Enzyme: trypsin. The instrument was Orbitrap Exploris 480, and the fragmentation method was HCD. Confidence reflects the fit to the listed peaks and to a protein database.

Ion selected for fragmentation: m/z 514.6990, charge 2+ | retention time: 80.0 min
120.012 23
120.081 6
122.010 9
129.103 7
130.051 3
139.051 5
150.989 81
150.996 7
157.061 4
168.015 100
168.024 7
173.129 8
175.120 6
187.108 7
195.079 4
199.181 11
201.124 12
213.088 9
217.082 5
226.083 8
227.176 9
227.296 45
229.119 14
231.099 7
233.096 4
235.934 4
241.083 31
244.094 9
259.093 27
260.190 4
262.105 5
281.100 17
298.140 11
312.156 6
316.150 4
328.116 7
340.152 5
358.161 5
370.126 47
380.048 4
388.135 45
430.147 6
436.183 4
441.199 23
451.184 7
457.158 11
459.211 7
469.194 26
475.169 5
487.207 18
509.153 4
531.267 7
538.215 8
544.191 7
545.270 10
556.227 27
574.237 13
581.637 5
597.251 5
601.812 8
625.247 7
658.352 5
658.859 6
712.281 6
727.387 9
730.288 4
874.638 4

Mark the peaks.
y1 +C[Methylthio] 168.015
y2 +L 281.100
b2 +EE 259.093
b3 +E 388.135
b4 +V 487.207
b5 +S 574.237
b2-H2O 241.083
b3-H2O 370.126
b4-H2O 469.194
b5-H2O 556.227
b7-H2O 730.288
a2 231.099
a4 459.211
int SL-CO 173.129
int VS 187.108
int SL 201.124
int EV 229.119
int SSS-H2O 244.094
int SSS 262.105
int EVS-H2O 298.140
int EVS 316.150
int EEV-H2O 340.152
int EEV 358.161

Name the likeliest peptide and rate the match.
EEEVSSSLC[Methylthio]
ID confidence: 0.99
Also possible: none

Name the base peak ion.
m/z 168.015: y1, the last residue (C), charge 1+.

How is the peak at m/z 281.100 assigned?
The ion observed at m/z 281.100 is y2. It represents the last 2 residues (LC), charge 1+.